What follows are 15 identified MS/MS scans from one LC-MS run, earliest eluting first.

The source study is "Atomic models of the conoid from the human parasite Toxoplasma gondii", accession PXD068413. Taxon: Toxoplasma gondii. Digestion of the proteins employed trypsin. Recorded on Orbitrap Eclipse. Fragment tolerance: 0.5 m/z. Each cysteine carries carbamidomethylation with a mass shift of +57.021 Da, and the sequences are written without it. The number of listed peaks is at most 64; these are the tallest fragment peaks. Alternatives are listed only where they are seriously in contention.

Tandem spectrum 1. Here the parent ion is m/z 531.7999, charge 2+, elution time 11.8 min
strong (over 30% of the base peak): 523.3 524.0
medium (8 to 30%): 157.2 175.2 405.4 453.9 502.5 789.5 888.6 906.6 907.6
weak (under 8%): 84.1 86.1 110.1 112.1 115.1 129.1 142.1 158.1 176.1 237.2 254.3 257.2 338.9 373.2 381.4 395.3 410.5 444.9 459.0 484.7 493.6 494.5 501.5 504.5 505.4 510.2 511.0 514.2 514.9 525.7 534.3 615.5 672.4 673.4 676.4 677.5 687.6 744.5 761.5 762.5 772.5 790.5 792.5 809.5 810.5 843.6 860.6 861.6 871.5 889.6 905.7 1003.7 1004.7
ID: RPHGNGGIVR, almost certain
Organism: Toxoplasma gondii | Measured neutral mass: 1061.585 Da
Annotated peaks:
86.1	Imm-L/I
110.1	Imm-H
157.2	y1-H2O+
175.2	y1+
254.3	b2+
257.2	y2-NH3+
405.4	y8++
453.9	y9++
523.3	parent-H2O++
672.4	y7+
673.4	y7+ 13C
676.4	b7+
677.5	b7+ 13C
761.5	a8+
789.5	b8+
790.5	b8+ 13C
809.5	y8+
810.5	y8+ 13C
860.6	a9+
888.6	b9+
906.6	y9+
907.6	y9+ 13C

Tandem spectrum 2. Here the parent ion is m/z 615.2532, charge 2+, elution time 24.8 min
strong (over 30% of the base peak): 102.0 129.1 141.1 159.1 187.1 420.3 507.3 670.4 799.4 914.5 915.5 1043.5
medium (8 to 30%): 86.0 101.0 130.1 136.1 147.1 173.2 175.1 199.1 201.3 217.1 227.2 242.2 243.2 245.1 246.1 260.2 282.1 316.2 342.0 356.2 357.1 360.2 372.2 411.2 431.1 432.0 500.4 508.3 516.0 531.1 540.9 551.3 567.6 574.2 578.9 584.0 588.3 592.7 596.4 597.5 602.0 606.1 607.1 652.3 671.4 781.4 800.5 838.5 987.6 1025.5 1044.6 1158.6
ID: ADEDEYSCLK, almost certain
Organism: Toxoplasma gondii | Measured neutral mass: 1228.492 Da
Annotated peaks:
86.0	Imm-L/I
129.1	y1-H2O+
136.1	Imm-Y
147.1	y1+
159.1	a2+
187.1	b2+
242.2	y2-H2O+
260.2	y2+
316.2	b3+
420.3	y3+
431.1	b4+
507.3	y4+
508.3	y4+ 13C
670.4	y5+
671.4	y5+ 13C
781.4	y6-H2O+
799.4	y6+
800.5	y6+ 13C
914.5	y7+
915.5	y7+ 13C
1025.5	y8-H2O+
1043.5	y8+
1044.6	y8+ 13C
1158.6	y9+

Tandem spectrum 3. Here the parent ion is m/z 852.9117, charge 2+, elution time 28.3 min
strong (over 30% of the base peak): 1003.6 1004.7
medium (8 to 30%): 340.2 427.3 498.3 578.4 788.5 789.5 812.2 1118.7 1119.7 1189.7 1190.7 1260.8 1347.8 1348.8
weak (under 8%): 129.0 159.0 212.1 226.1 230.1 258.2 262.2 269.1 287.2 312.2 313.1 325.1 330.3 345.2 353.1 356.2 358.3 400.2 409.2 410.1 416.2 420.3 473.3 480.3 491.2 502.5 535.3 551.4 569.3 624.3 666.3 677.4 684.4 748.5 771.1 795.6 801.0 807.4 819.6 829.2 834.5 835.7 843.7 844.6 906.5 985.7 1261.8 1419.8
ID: GTAGASAADPSAAVSAGTSR, almost certain
Organism: Toxoplasma gondii | Measured neutral mass: 1703.809 Da
Annotated peaks:
230.1	b3+
262.2	y2+
269.1	b4-H2O+
287.2	b4+
330.3	a5+
340.2	b5-H2O+
345.2	y3-H2O+
358.3	b5+
420.3	y4+
427.3	b6-H2O+
473.3	y5-H2O+
491.2	y5+
498.3	b7-H2O+
502.5	y11++
569.3	b8-H2O+
578.4	y6+
677.4	y7+
684.4	b9-H2O+
748.5	y8+
819.6	y9+
906.5	y10+
985.7	y11-H2O+
1003.6	y11+
1004.7	y11+ 13C
1118.7	y12+
1119.7	y12+ 13C
1189.7	y13+
1190.7	y13+ 13C
1260.8	y14+
1261.8	y14+ 13C
1347.8	y15+
1348.8	y15+ 13C

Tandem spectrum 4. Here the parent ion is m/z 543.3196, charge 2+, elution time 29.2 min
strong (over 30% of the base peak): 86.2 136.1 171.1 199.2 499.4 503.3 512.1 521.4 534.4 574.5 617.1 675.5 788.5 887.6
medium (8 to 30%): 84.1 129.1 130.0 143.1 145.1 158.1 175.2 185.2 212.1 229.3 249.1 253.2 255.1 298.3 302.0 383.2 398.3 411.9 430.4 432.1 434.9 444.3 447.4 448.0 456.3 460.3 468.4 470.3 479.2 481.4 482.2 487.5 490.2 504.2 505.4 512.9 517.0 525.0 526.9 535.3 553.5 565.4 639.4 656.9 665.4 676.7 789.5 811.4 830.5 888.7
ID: VVVLTAEQAR, almost certain
Organism: Toxoplasma gondii | Measured neutral mass: 1084.625 Da
Annotated peaks:
86.2	Imm-L/I
171.1	a2+
175.2	y1+
199.2	b2+
298.3	b3+
444.3	y8++
503.3	y4+
534.4	parent-H2O++
565.4	b6-H2O+
574.5	y5+
675.5	y6+
676.7	y6+ 13C
788.5	y7+
789.5	y7+ 13C
887.6	y8+
888.7	y8+ 13C

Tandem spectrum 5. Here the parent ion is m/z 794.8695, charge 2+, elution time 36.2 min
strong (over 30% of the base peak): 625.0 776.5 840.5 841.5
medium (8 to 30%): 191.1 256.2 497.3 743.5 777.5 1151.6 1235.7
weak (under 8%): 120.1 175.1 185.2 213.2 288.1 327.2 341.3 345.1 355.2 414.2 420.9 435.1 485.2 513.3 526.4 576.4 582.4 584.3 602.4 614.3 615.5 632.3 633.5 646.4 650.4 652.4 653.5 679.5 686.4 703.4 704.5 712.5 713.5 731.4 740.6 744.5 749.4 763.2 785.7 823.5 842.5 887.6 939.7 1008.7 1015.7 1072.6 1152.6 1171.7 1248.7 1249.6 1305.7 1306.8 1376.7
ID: AFDGDGSVPPPM[Oxidation]SPAK, highly likely
Organism: Toxoplasma gondii | Measured neutral mass: 1587.724 Da
Annotated peaks:
120.1	Imm-F
191.1	a2+
420.9	y8++
632.3	b7-H2O+
646.4	y6+
650.4	b7+
731.4	b8-H2O+
743.5	y7+
744.5	y7+ 13C
749.4	b8+
823.5	y8-NH3+
840.5	y8+
841.5	y8+ 13C
939.7	y9+
1008.7	y10-H2O+

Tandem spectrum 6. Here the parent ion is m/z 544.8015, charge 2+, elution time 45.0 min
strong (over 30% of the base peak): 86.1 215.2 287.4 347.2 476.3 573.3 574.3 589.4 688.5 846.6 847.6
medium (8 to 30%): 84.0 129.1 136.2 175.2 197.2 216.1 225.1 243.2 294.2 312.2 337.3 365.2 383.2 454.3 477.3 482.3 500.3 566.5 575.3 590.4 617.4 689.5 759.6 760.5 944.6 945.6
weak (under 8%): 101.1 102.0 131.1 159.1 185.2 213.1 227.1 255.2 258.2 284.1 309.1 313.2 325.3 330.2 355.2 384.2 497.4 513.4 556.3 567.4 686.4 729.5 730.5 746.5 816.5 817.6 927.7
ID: ELSAVLETAR, almost certain
Organism: Toxoplasma gondii | Measured neutral mass: 1087.588 Da
Annotated peaks:
86.1	Imm-L/I
175.2	y1+
215.2	a2+
225.1	b2-H2O+
243.2	b2+
312.2	b3-H2O+
347.2	y3+
383.2	b4-H2O+
476.3	y4+
477.3	y4+ 13C
482.3	b5-H2O+
500.3	b5+
589.4	y5+
590.4	y5+ 13C
688.5	y6+
689.5	y6+ 13C
759.6	y7+
760.5	y7+ 13C
846.6	y8+
847.6	y8+ 13C

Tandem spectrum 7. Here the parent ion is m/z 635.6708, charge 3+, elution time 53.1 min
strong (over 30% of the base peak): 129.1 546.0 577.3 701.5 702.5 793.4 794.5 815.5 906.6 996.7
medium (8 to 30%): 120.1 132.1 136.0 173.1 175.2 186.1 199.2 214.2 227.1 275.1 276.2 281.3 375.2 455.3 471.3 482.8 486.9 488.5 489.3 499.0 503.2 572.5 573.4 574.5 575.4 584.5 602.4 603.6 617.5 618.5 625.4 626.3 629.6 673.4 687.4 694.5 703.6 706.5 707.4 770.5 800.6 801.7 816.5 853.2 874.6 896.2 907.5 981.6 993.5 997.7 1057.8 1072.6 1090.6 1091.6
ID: KIFVGGVNPSLSESDVEK, almost certain
Organism: Toxoplasma gondii | Measured neutral mass: 1903.991 Da
Annotated peaks:
120.1	Imm-F
129.1	y1-H2O+
375.2	y3+
488.5	b4+ or y9-H2O++
546.0	y10++
577.3	y5+
584.5	b6-H2O+
602.4	b6+
701.5	b7+
706.5	y6+
793.4	y7+
794.5	y7+ 13C
815.5	b8+ or b16++
906.6	y8+
907.5	y8+ 13C
981.6	b10-H2O+
993.5	y9+
1072.6	y10-H2O+
1090.6	y10+

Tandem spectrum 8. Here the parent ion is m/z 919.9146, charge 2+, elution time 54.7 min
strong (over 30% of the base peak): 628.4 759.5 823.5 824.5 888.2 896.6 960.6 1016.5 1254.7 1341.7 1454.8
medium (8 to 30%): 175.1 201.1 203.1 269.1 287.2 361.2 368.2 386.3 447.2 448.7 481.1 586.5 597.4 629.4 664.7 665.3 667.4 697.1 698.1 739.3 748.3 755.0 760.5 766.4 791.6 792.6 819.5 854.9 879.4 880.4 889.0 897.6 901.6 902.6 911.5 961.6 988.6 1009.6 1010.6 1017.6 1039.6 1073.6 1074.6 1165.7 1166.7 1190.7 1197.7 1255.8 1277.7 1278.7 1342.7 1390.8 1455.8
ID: MAEDYGVLHPEGM[Oxidation]AFR, almost certain
Organism: Toxoplasma gondii | Measured neutral mass: 1837.815 Da
Annotated peaks:
175.1	y1+ or a2+
203.1	b2+
447.2	b4+
481.1	y8++
597.4	y5+
667.4	b6+
697.1	y12++
748.3	b7-H2O+
759.5	b14++
766.4	b7+
823.5	y7+
824.5	y7+ 13C
879.4	b8+
880.4	b8+ 13C
960.6	y8+
961.6	y8+ 13C
1016.5	b9+
1017.6	b9+ 13C
1073.6	y9+
1074.6	y9+ 13C

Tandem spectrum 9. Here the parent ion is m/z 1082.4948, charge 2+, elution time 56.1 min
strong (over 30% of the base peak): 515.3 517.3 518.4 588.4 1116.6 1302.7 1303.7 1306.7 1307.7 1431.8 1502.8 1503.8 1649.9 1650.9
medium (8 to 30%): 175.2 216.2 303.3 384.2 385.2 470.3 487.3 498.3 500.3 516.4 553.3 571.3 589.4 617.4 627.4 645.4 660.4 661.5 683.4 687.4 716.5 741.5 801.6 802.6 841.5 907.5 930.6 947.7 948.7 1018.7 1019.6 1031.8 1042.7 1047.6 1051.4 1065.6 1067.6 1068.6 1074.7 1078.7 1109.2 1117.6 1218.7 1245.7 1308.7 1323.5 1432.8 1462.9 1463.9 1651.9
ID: GETNLFAEGEGEENVAPSGTR, almost certain
Organism: Toxoplasma gondii | Measured neutral mass: 2162.975 Da
Annotated peaks:
175.2	y1+
384.2	b4-H2O+
385.2	b4-NH3+
487.3	a5+
498.3	b5-NH3+
500.3	y5-NH3+
515.3	b5+
516.4	b5+ 13C
517.3	y5+
518.4	y5+ 13C
571.3	y6-NH3+
588.4	y6+
589.4	y6+ 13C
645.4	b6-NH3+
687.4	y7+
716.5	b7-NH3+
801.6	y8+
930.6	y9+
1042.7	y10-NH3+
1116.6	y11+
1117.6	y11+ 13C
1245.7	y12+
1302.7	y13+
1303.7	y13+ 13C
1431.8	y14+
1432.8	y14+ 13C
1502.8	y15+
1503.8	y15+ 13C
1649.9	y16+
1650.9	y16+ 13C

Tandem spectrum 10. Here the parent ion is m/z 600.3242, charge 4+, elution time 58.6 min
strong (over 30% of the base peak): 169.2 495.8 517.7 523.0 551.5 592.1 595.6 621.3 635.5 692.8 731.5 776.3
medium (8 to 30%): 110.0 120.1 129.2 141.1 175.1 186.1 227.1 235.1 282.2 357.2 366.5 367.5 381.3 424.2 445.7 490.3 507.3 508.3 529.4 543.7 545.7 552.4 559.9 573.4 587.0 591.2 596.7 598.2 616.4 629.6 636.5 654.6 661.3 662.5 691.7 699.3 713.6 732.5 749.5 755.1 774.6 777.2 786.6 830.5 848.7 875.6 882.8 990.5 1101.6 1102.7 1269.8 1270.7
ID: HPAIATASVPALPAPETLNDEKR, almost certain
Organism: Toxoplasma gondii | Measured neutral mass: 2397.268 Da
Annotated peaks:
110.0	Imm-H
175.1	y1+
235.1	b2+
424.2	y11+++
490.3	b5+
517.7	y14+++
529.4	y4-H2O+
551.5	y9++
573.4	b6-H2O+
587.0	y10++
591.2	b6+
635.5	y11++
661.3	y5+
662.5	b7+
731.5	b8-H2O+
732.5	b8-H2O+ 13C
749.5	b8+
774.6	y6+
776.3	y14++
830.5	b9-H2O+
875.6	y7+
990.5	y19++
1101.6	y9+
1102.7	y9+ 13C
1269.8	y11+
1270.7	y11+ 13C

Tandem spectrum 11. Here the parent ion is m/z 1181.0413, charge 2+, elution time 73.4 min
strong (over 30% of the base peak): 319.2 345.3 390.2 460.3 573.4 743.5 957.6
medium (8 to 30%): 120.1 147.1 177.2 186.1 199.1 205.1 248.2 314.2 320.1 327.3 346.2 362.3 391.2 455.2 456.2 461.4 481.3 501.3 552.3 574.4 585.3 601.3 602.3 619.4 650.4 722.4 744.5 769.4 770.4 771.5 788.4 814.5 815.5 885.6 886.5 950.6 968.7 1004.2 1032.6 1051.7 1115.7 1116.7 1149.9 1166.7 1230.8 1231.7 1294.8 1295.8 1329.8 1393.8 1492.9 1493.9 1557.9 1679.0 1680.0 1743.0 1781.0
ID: GFNAQTGEYVDM[Oxidation]M[Oxidation]AAGIIDPTK, almost certain
Organism: Toxoplasma gondii | Measured neutral mass: 2360.068 Da
Annotated peaks:
120.1	Imm-F
147.1	y1+
177.2	a2+
205.1	b2+
248.2	y2+
319.2	b3+
327.3	y3-H2O+
345.3	y3+
362.3	a4+
390.2	b4+
391.2	b4+ 13C
460.3	y4+
461.4	y4+ 13C
501.3	b5-NH3+
573.4	y5+
574.4	y5+ 13C
601.3	b6-H2O+
602.3	b6-NH3+
619.4	b6+
743.5	y7+
744.5	y7+ 13C
788.4	b8-NH3+
814.5	y8+
815.5	y8+ 13C
885.6	y9+
886.5	y9+ 13C
950.6	b9-H2O+
1032.6	y10+
1294.8	y12+
1295.8	y12+ 13C
1393.8	y13+
1743.0	y16+

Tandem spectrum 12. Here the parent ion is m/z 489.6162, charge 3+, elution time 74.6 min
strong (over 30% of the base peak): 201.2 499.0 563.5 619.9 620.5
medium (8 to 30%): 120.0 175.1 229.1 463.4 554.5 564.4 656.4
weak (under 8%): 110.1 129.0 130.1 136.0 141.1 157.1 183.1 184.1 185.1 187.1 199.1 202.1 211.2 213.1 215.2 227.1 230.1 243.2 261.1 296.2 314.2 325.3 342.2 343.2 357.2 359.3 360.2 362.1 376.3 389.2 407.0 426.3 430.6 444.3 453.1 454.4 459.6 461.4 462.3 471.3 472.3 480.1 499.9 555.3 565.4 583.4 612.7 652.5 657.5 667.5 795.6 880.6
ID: DLLEAIRPAELAR, almost certain
Organism: Toxoplasma gondii | Measured neutral mass: 1465.827 Da
Annotated peaks:
157.1	y1-H2O+
175.1	y1+
201.2	a2+
211.2	b2-H2O+
229.1	b2+
359.3	y3+
463.4	y8++
499.0	y9++
554.5	y10-H2O++
563.5	y10++
619.9	y11++
656.4	y6+
657.5	y6+ 13C

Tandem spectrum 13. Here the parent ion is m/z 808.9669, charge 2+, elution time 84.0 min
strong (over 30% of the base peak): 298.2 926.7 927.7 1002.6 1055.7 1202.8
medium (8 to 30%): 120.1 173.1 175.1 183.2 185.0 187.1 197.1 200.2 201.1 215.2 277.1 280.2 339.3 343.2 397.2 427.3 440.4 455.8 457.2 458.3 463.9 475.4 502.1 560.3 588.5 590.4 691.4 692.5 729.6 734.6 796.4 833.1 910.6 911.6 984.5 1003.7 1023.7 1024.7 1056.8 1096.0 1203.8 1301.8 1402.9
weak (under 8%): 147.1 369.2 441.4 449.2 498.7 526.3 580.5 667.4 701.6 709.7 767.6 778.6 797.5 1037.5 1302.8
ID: ITTVFEPQLIQSLK, almost certain
Organism: Toxoplasma gondii | Measured neutral mass: 1615.919 Da
Annotated peaks:
120.1	Imm-F
147.1	y1+
187.1	a2+
215.2	b2+
298.2	b3-H2O+
458.3	y4-NH3+
463.9	y8++
475.4	y4+
588.5	y5+
691.4	b6+
701.6	y6+
926.7	y8+
927.7	y8+ 13C
1055.7	y9+
1056.8	y9+ 13C
1202.8	y10+
1203.8	y10+ 13C
1301.8	y11+
1302.8	y11+ 13C
1402.9	y12+

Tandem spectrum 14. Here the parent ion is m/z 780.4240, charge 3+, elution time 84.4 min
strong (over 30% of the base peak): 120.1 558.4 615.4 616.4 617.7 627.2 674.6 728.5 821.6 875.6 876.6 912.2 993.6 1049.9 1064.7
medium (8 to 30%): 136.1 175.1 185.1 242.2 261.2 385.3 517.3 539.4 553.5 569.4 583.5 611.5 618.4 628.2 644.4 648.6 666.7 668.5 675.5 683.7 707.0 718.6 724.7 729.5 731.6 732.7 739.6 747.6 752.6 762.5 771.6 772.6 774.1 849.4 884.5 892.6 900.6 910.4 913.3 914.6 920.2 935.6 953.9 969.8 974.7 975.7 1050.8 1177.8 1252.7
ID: AGLCDPNRPIASLVFLGPTGVGK, almost certain
Organism: Toxoplasma gondii | Measured neutral mass: 2338.250 Da
Annotated peaks:
120.1	Imm-F
242.2	b3+
517.3	b5+
558.4	y6+
583.5	b11++
615.4	y7+
616.4	y7+ 13C
627.2	b12++
674.6	b13-H2O++
683.7	b13++
728.5	y8+
729.5	y8+ 13C
875.6	y9+
876.6	y9+ 13C
884.5	b8+
912.2	y18++
969.8	y19++
974.7	y10+
975.7	y10+ 13C
1049.9	y20++
1252.7	b12+

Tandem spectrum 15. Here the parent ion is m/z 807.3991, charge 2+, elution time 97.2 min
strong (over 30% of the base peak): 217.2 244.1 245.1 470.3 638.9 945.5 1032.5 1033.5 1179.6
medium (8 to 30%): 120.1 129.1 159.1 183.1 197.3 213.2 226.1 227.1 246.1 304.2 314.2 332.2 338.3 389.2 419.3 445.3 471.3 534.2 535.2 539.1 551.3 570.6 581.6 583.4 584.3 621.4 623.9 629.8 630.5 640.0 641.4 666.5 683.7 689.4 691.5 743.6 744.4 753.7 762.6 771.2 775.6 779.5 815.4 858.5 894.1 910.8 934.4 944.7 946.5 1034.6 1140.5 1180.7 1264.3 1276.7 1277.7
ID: [Gln->pyro-Glu]-QLLPFSSDCLPEPK, almost certain
Organism: Toxoplasma gondii | Measured neutral mass: 1612.784 Da
Annotated peaks:
120.1	Imm-F
129.1	y1-H2O+
197.3	a2+
244.1	y2+
338.3	b3+
470.3	y4+
471.3	y4+ 13C
583.4	y5+
638.9	y11++
641.4	a6+
743.6	y6+
744.4	y6+ 13C
858.5	y7+
945.5	y8+
946.5	y8+ 13C
1032.5	y9+
1033.5	y9+ 13C
1179.6	y10+
1180.7	y10+ 13C
1276.7	y11+
1277.7	y11+ 13C